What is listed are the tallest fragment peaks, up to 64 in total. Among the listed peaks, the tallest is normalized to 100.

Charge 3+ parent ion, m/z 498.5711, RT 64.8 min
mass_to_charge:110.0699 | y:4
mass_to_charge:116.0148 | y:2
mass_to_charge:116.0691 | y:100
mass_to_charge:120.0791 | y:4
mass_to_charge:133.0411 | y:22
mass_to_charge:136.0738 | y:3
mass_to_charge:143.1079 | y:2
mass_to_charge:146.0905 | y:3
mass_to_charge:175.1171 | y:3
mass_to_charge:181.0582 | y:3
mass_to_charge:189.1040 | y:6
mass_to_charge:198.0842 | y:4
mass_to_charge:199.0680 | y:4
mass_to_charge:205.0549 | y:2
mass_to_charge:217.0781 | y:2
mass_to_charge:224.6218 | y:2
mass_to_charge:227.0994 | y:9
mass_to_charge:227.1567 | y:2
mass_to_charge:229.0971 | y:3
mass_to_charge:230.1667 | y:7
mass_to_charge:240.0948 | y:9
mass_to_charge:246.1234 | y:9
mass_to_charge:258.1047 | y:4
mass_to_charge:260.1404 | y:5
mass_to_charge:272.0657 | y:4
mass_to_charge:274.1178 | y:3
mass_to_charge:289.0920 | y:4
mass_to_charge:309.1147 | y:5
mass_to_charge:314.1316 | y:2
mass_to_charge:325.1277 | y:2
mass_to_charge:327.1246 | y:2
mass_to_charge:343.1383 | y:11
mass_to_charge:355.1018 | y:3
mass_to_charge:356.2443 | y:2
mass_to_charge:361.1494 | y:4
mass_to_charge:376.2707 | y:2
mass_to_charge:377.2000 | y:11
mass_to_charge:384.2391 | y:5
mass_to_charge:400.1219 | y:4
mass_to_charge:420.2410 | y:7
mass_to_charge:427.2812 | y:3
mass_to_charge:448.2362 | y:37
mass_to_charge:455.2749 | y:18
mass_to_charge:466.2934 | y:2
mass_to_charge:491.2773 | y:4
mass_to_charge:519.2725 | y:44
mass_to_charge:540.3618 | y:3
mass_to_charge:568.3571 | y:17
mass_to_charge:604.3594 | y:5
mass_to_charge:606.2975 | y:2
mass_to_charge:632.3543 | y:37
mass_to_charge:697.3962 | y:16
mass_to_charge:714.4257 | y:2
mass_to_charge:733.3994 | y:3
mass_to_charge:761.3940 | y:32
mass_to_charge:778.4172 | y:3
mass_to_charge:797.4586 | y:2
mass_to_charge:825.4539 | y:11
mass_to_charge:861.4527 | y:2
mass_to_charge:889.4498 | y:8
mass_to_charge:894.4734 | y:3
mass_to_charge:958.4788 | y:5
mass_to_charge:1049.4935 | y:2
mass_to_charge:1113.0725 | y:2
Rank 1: (tmt)-M(ox)AALEQC(cam)LSEP (secure)
Chemical formula: C59[13C]4H105N14[15N]O22S2 | Theoretical neutral mass: 1492.7105 Da | Backbone bonds with an ion: 7 of 10 | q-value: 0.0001 | Observed mass: 1492.691 Da | Residues the ladder does not order: C7-E10
What each peak is: 116.0691 is y1; 133.0411 is imm(C(cam)); 199.0680 is internal-SE-H2O; 217.0781 is internal-SE; 227.0994 is y2-H2O; 230.1667 is cleaved tag; 240.0948 is internal-EQ-H2O; 246.1234 is internal-C(cam)L-CO; 258.1047 is internal-EQ; 274.1178 is internal-C(cam)L; 289.0920 is internal-QC(cam); 314.1316 is y3-H2O; 343.1383 is internal-C(cam)LS-H2O; 361.1494 is internal-C(cam)LS; 377.2000 is b1; 384.2391 is b2-CH4SO; 420.2410 is a2; 448.2362 is b2; 455.2749 is b3-CH4SO; 491.2773 is a3; 519.2725 is b3; 568.3571 is b4-CH4SO; 604.3594 is a4; 632.3543 is b4; 697.3962 is b5-CH4SO; 733.3994 is a5; 761.3940 is b5; 825.4539 is b6-CH4SO; 861.4527 is a6; 889.4498 is b6

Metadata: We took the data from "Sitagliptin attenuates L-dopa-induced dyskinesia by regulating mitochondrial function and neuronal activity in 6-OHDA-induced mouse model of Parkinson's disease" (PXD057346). The sample was taken from Mus musculus. Experimental condition: run type: fraction series; material: striatum; mixed conditions: vehicle + L-dopa and sitagliptin + L-dopa; fraction: fraction 01. Proteins were subjected to digestion with trypsin. Which instrument and fragmentation? Orbitrap Exploris 240 and HCD.